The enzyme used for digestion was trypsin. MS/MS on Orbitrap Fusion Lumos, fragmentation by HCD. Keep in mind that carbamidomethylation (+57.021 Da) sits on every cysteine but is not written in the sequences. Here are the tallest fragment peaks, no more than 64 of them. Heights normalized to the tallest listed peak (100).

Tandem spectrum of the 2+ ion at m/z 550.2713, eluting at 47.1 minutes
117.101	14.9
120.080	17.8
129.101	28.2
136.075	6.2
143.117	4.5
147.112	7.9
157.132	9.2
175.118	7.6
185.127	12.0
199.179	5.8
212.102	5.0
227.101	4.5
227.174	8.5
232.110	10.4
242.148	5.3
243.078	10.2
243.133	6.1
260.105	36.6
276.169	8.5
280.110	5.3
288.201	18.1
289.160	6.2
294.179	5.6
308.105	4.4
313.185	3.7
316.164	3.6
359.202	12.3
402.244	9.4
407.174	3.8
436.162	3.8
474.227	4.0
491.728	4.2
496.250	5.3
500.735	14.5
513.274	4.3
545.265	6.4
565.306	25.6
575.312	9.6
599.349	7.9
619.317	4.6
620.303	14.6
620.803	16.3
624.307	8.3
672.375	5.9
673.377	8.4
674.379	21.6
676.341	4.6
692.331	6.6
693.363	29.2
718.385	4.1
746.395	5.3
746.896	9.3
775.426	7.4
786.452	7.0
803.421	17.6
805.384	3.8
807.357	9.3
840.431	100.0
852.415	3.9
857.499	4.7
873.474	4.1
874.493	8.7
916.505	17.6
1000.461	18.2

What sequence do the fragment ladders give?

From precursor m/z 550.2713 and charge 2+, the neutral mass comes to 1098.528 Da.

y series from the C-terminal end, starting value H2O + H+ (19.018):
y1 175.118: +156.100 = R
y2 289.160: +114.042 = N
y3 402.244: +113.084 = L/I
y4 565.306: +163.062 = Y
y5 693.363: +128.057 = Q
y6 840.431: +147.068 = F
y7 1000.461: +160.030 = C(+57.02)
Last y -> MH+ (whole peptide): 99.07 = V

b ions read from the N-terminal end; the starting point is a proton (1.007):
b2 260.105: +259.098 = perhaps C(+57.02) + V, or M + Q (order unknown)
b3 407.174: +147.069 = F

Answer: the peptide is VCFQYLNR, with calculated mass 1098.528 Da. The steps do not tell L from I, so the letters chosen there are not shown by the ladders.

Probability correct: 99%
Peak labels: 120.080 immonium F; 136.075 immonium Y; 175.118 y1; 232.110 a2; 260.105 b2; 280.110 internal-CF-CO; 289.160 y2; 308.105 internal-CF; 402.244 y3; 407.174 b3; 436.162 internal-CFQ; 500.735 y7²⁺; 565.306 y4; 676.341 y5-NH3; 693.363 y5; 840.431 y6; 1000.461 y7
Likely also present: ALLEVVQSGGK [z=2] - 147.112 y1; 185.127 b2; 575.312 y6; 674.379 y7; 803.421 y8; 916.505 y9